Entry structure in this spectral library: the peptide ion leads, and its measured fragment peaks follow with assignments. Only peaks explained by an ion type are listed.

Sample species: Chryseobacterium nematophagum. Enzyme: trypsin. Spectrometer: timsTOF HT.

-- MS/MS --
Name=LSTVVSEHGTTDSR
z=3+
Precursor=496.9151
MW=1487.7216
n;mass/charge;rel. int.;Ion
1;262.150;15;y2
2;579.272;11;y5
3;585.281;7;y11-H2O++
4;594.285;24;y11++
5;636.296;24;y6
6;679.324;19;y13-H2O++
7;688.323;43;y13++
8;773.355;40;y7
9;902.386;5;y8
10;989.433;51;y9
11;1088.503;100;y10
12;1288.617;67;y12
Probability correct: 99%